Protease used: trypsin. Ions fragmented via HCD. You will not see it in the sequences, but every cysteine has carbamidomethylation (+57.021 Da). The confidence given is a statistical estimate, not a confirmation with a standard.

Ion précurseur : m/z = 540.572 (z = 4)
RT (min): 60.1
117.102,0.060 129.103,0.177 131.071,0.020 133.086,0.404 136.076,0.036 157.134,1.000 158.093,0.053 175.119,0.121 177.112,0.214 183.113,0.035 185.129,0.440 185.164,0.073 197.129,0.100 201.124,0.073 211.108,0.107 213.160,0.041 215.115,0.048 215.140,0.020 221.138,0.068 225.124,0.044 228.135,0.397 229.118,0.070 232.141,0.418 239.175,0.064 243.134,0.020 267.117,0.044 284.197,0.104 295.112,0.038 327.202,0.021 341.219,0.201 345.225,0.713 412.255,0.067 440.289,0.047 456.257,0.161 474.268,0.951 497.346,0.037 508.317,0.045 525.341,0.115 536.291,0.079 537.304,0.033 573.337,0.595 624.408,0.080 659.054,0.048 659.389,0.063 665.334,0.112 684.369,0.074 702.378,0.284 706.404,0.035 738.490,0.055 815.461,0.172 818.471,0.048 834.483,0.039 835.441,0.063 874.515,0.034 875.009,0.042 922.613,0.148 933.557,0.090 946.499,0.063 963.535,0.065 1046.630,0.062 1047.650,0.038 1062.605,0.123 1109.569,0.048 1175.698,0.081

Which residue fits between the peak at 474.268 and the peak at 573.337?
Here the gap is 99.069, a match for valine (V) with its residue mass of 99.068.

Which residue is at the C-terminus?
Arginine, R.

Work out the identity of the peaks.
175.119 -> y1; 232.141 -> y2; 345.225 -> y3; 474.268 -> y4; 573.337 -> y5; 702.378 -> y6; 815.461 -> y7; 946.499 -> y8; 1109.569 -> y9; 874.515 -> y15 2+; 659.054 -> y17 3+; 185.129 -> b2; 284.197 -> b3; 412.255 -> b4; 525.341 -> b5; 624.408 -> b6; 922.613 -> b9; 158.093 -> y1-NH3; 215.115 -> y2-NH3; 456.257 -> y4-H2O; 684.369 -> y6-H2O; 508.317 -> b5-NH3; 157.134 -> a2; 497.346 -> a5; 185.164 -> int(LV-CO); 201.124 -> int(EV-CO); 211.108 -> int(EV-H2O); 213.160 -> int(LV); 215.140 -> int(LE-CO); 225.124 -> int(LE-H2O); 228.135 -> int(VQ); 229.118 -> int(EV); 243.134 -> int(LE); 267.117 -> int(YM-CO); 295.112 -> int(YM); 341.219 -> int(LVQ); 440.289 -> int(VQIV); 536.291 -> int(LKYM); 136.076 -> Y immonium; 659.389 -> y17 3+ isotope; 875.009 -> y15 2+ isotope

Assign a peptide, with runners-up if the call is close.
ALVQIVKGLKYMLEVEIGR
Probability: 99%

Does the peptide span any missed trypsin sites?
Cleavage did not occur after K7 and K10; the total is 2.

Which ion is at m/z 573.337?
m/z 573.337 = y5; the last 5 residues (VEIGR), charge 1+.

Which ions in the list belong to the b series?
b2, b3, b4, b5, b6 and b9.

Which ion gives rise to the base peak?
That peak, m/z 157.134, is a2: the first 2 residues (AL), charge 1+, minus CO.